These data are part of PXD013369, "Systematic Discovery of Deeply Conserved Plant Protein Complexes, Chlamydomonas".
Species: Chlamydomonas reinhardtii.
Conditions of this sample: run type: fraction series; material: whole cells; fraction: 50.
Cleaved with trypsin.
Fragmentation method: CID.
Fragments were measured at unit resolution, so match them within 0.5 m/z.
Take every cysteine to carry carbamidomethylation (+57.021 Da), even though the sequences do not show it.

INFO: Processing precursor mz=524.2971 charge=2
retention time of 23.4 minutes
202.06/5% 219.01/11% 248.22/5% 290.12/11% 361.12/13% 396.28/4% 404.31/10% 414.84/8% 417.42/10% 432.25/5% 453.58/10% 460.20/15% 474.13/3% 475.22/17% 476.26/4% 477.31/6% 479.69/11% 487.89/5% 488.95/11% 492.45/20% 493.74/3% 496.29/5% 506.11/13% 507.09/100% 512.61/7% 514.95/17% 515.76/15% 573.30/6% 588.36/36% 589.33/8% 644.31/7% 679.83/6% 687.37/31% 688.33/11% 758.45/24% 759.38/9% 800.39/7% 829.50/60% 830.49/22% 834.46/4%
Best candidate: AM[Oxidation]AAVIAGVTK
Assignment confidence: very strong, 99%
Competing matches: none found
Molecular formula: C45H82N12O14S
Mass error: +0.2 ppm
Share of listed intensity explained: 57%
Cleavages seen: 8 of 10
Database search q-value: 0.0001
Protein: Enhancer of mRNA-decapping protein 4 C-terminal domain-containing protein (CHLRE_12g553100v5, A0A2K3D603)
Location: 1049-1059
Neutral mass: 1046.580 Da
Order taken from the database: G8-V9, T10-K11
Ions assigned: {"248.22": "y(2)+", "404.31": "y(4)+", "475.22": "y(5)+", "588.36": "y(6)+", "687.37": "y(7)+", "758.45": "y(8)+", "829.50": "y(9)+", "488.95": "y(10)++", "219.01": "b(2)+", "290.12": "b(3)+", "361.12": "b(4)+", "460.20": "b(5)+", "573.30": "b(6)+", "644.31": "b(7)+", "800.39": "b(9)+", "202.06": "b(2)-NH3+", "432.25": "a(5)+", "476.26": "y(5)+ M+1", "589.33": "y(6)+ M+1", "688.33": "y(7)+ M+1", "759.38": "y(8)+ M+1", "830.49": "y(9)+ M+1"}